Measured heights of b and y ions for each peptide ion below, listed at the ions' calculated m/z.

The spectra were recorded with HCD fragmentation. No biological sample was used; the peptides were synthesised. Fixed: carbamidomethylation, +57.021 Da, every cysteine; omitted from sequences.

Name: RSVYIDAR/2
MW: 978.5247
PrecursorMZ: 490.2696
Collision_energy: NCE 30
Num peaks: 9
175.119 7 y1
246.156 100 y2
506.272 3 b4
619.356 3 b5
637.330 1 y5
734.383 75 b6
736.399 2 y6
805.420 3 b7
823.431 6 y7

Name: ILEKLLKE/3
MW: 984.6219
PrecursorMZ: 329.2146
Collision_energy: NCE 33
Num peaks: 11
148.060 52 y1
227.175 16 b2
276.155 100 y2
315.713 5 y5^2+
389.239 40 y3
436.776 6 y7^2+
484.313 52 b4
502.324 25 y4
597.397 6 b5
630.419 40 y5
759.461 20 y6

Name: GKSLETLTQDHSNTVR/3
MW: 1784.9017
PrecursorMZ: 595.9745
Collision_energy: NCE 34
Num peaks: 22
175.119 86 y1
186.124 100 b2
258.145 8 b5^2+
273.156 24 b3
357.188 19 y6^2+
375.235 8 y3
478.731 8 y8^2+
489.278 22 y4
529.255 49 y9^2+
576.310 65 y5
585.797 22 y10^2+
636.321 65 y11^2+
700.842 46 y12^2+
713.369 81 y6
757.384 35 y13^2+
800.900 65 y14^2+
828.396 54 y7
956.454 54 y8
1057.502 73 y9
1170.586 27 y10
1271.634 19 y11
1400.676 8 y12

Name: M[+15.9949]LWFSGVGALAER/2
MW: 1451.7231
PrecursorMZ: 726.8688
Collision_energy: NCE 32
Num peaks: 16
175.119 14 y1
261.127 50 b2
304.162 4 y2
375.199 8 y3
447.206 74 b3
488.283 6 y4
559.320 5 y5
594.274 7 b4
616.341 40 y6
681.307 1 b5
715.410 9 y7
772.431 43 y8
859.463 92 y9
1006.532 100 y10
1192.611 61 y11
1305.695 4 y12

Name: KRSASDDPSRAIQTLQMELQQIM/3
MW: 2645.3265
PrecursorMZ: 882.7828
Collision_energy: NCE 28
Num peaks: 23
150.058 20 y1
263.142 33 y2
380.683 5 b7^2+
391.201 17 y3
519.260 6 y4
550.776 2 b10^2+
586.294 4 b11^2+
632.344 4 y5
642.836 16 b12^2+
706.866 20 b13^2+
757.390 10 b14^2+
760.358 35 b7
813.932 48 b15^2+
877.961 73 b16^2+
892.427 2 y7
943.481 39 b17^2+
943.995 27 y16^2+
1008.002 100 b18^2+
1064.544 83 b19^2+
1102.538 11 y19^2+
1128.574 79 b20^2+
1192.603 70 b21^2+
1249.145 2 b22^2+

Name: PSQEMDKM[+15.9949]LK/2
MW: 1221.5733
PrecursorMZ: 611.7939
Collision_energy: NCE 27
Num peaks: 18
147.113 30 y1
185.092 29 b2
260.197 9 y2
313.151 15 b3
407.232 9 y3
442.193 32 b4
519.752 44 y8^2+
535.327 44 y4
538.741 7 b9^2+
563.268 100 y9^2+
650.354 17 y5
688.261 41 b6
781.395 37 y6
816.356 19 b7
910.437 41 y7
1038.496 23 y8
1076.475 25 b9
1125.528 34 y9

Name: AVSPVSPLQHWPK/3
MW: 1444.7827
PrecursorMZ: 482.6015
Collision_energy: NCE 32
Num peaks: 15
147.113 22 y1
171.113 100 b2
244.166 78 y2
258.145 20 b3
284.156 55 y4^2+
430.245 34 y3
453.253 63 y7^2+
496.769 95 y8^2+
546.303 19 y9^2+
567.304 28 y4
594.830 44 y10^2+
638.351 23 b7
905.499 81 y7
992.531 84 y8
1091.600 31 y9

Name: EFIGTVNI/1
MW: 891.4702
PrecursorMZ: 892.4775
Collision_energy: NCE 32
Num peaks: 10
132.102 2 y1
246.145 58 y2
277.118 100 b2
345.213 11 y3
390.202 29 b3
447.224 16 b4
548.271 24 b5
616.366 15 y6
647.340 9 b6
761.383 5 b7

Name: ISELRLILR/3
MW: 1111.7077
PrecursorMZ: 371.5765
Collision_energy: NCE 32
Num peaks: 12
175.119 20 y1
201.123 1 b2
288.203 5 y2
335.740 2 y5^2+
392.282 42 y6^2+
401.287 5 y3
456.803 11 y7^2+
500.319 100 y8^2+
514.371 12 y4
599.351 3 b5
712.435 6 b6
825.519 6 b7

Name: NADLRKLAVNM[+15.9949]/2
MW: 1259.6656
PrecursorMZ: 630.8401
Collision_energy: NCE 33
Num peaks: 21
166.053 42 y1
186.087 32 b2
280.096 100 y2
301.114 9 b3
379.165 12 y3
441.761 8 b8^2+
450.202 10 y4
480.787 40 y8^2+
491.296 15 b9^2+
538.300 12 y9^2+
548.317 29 b10^2+
570.299 12 b5
573.819 7 y10^2+
698.394 13 b6
811.478 25 b7
847.482 6 y7
882.516 43 b8
960.566 6 y8
981.584 70 b9
1075.593 11 y9
1095.627 24 b10

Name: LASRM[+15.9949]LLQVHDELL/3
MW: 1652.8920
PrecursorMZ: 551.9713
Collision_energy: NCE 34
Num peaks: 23
132.102 76 y1
185.128 14 b2
245.186 12 y2
288.152 4 b5^2+
344.694 6 b6^2+
401.236 3 b7^2+
427.224 3 y7^2+
465.266 8 b8^2+
514.800 3 b9^2+
575.297 7 b5
583.329 16 b10^2+
626.314 21 y5
640.843 83 b11^2+
688.381 21 b6
691.877 23 y11^2+
705.364 100 b12^2+
735.393 5 y12^2+
761.906 13 b13^2+
770.911 6 y13^2+
801.465 12 b7
853.441 3 y7
929.524 16 b8
1028.592 36 b9

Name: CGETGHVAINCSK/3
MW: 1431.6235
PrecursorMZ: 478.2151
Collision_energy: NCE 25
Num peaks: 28
147.113 7 y1
218.059 14 b2
234.145 6 y2
311.155 3 y5^2+
321.619 67 b6^2+
346.673 1 y6^2+
347.102 12 b3
371.153 27 b7^2+
394.175 8 y3
396.208 6 y7^2+
406.671 18 b8^2+
448.150 1 b4
463.213 3 b9^2+
464.737 16 y8^2+
493.248 28 y9^2+
505.171 4 b5
508.218 29 y4
520.235 4 b10^2+
543.772 69 y10^2+
608.293 49 y11^2+
621.302 38 y5
636.804 100 y12^2+
642.230 31 b6
692.340 94 y6
791.408 35 y7
812.336 4 b8
925.420 1 b9
1039.463 2 b10

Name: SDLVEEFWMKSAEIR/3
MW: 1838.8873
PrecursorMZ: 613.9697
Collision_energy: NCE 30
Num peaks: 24
175.119 7 y1
203.066 25 b2
288.161 4 y5^2+
288.203 20 y2
316.150 41 b3
352.208 2 y6^2+
415.219 3 b4
417.246 3 y3
417.729 3 y7^2+
488.283 5 y4
510.768 10 y8^2+
575.315 22 y5
584.303 23 y9^2+
648.824 19 y10^2+
703.410 23 y6
713.345 100 y11^2+
762.879 77 y12^2+
819.421 30 y13^2+
834.450 24 y7
876.935 5 y14^2+
1020.530 16 y8
1167.598 6 y9
1296.641 4 y10
1425.683 2 y11